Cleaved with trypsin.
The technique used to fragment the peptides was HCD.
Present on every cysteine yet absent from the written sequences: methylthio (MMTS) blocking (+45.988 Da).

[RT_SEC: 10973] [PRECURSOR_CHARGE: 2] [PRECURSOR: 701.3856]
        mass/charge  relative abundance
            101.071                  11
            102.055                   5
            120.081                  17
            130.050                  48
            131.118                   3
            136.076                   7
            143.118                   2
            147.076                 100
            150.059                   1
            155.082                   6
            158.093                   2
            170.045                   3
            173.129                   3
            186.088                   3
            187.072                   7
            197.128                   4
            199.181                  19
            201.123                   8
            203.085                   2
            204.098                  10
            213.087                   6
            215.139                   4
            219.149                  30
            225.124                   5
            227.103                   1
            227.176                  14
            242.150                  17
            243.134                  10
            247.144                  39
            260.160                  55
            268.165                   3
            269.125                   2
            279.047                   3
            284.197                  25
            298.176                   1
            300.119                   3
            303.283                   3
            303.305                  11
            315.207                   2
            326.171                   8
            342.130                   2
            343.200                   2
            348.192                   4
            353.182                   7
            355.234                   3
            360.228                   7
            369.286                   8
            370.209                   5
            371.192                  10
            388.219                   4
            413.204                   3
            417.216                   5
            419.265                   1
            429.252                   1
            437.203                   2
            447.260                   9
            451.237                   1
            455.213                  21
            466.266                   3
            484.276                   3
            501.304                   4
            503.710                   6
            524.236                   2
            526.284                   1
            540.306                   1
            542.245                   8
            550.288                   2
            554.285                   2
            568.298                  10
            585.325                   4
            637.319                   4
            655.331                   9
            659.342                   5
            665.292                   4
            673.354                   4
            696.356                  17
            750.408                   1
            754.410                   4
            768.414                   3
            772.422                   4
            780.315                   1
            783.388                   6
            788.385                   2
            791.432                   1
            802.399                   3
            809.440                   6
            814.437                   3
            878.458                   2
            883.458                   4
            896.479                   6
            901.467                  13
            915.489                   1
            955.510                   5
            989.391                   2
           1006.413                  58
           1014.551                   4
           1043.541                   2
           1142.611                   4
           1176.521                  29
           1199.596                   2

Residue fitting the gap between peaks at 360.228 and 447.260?
The step is 87.032; serine (S) has residue mass 87.032 and matches it.

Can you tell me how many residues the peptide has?
12 residues.

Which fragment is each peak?
147.076: y1, 260.160: y2, 388.219: y3, 501.304: y4, 955.510: y8, 247.144: b2, 360.228: b3, 447.260: b4, 659.342: b6, 772.422: b7, 901.467: b8, 1014.551: b9, 1142.611: b10, 130.050: y1-NH3, 242.150: y2-H2O, 243.134: y2-NH3, 370.209: y3-H2O, 371.192: y3-NH3, 484.276: y4-NH3, 429.252: b4-H2O, 754.410: b7-H2O, 883.458: b8-H2O, 219.149: a2, 419.265: a4, 173.129: int. LS-CO, 201.123: int. LS, 213.087: int. PD, 298.176: int. LSP, 300.119: int. SPD, 326.171: int. PDL, 348.192: int. FLS, 355.234: int. LQL, 413.204: int. LSPD, 455.213: int. PDLE, 568.298: int. PDLEL, 696.356: int. PDLELQ, 101.071: imm. Q, 102.055: imm. E, 120.081: imm. F

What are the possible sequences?
VFLSPDLELQLQ (99%)